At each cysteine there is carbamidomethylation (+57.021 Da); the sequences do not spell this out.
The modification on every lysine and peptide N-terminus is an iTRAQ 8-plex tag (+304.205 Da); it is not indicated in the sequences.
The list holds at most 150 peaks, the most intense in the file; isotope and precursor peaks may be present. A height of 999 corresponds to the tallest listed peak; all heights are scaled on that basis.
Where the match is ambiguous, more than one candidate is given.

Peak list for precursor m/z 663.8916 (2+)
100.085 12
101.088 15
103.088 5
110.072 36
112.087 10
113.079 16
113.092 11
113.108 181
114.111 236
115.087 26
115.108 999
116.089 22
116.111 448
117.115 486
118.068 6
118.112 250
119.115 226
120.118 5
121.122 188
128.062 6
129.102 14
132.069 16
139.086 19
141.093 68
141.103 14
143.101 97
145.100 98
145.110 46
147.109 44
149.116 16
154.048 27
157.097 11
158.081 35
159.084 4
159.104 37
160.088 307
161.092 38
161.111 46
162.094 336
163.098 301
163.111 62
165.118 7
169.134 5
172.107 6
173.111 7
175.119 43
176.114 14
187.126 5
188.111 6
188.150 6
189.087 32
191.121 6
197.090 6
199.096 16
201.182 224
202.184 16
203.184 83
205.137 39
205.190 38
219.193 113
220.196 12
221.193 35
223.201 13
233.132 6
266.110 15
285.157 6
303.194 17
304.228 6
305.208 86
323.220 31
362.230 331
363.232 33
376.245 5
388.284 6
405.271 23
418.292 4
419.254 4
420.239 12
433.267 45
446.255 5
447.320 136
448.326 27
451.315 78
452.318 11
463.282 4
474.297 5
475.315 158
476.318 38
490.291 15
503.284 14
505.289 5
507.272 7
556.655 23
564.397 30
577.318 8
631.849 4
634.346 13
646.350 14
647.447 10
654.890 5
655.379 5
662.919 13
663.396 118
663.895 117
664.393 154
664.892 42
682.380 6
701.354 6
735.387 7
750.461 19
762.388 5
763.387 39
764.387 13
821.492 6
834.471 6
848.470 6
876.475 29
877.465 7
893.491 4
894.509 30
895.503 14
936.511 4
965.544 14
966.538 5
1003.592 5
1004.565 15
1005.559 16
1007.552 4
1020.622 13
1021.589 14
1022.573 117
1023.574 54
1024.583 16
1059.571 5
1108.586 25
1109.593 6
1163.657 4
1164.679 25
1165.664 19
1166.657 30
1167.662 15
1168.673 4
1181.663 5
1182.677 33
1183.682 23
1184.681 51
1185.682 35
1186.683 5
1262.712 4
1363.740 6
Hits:
#1 GAGSGELK (prob. 0.99)
Modifications: only the fixed ones
Formula: C43[13C]14H99N15[15N]2O18
Monoisotopic mass: 1325.7764 Da
Matched intensity: 52%
Cleavages seen: 7 of 7
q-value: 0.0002
Measured neutral mass: 1325.769 Da
Fragment matches: 115.108 = reporter ion, 117.115 = reporter ion, 116.111 = reporter ion, 362.230 = b1, 118.112 = reporter ion, 114.111 = reporter ion, 119.115 = reporter ion, 121.122 = reporter ion, 113.108 = reporter ion, 664.393 = parent++ M+1, 663.895 = parent++, 305.208 = tag ion, 451.315 = y1, 433.267 = b2, 664.892 = parent++ M+2, 763.387 = b6, 363.232 = b1 M+1, 894.509 = y6, 564.397 = y2, 876.475 = b7, 405.271 = a2, 750.461 = y4, 490.291 = b3, 965.544 = y7, 764.387 = b6 M+1, 634.346 = b5, 452.318 = y1 M+1, 577.318 = b4, 735.387 = a6, 848.470 = a7, 120.118 = reporter ion, 655.379 = parent-NH3++, 654.890 = parent-H2O++, 419.254 = y5++

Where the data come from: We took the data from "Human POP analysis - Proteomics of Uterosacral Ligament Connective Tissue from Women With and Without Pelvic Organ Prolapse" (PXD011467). Sample species: Homo sapiens. Experimental condition: material: uterosacral ligament connective tissue. Proteolysis was carried out with trypsin. Instrument for these spectra: Q Exactive.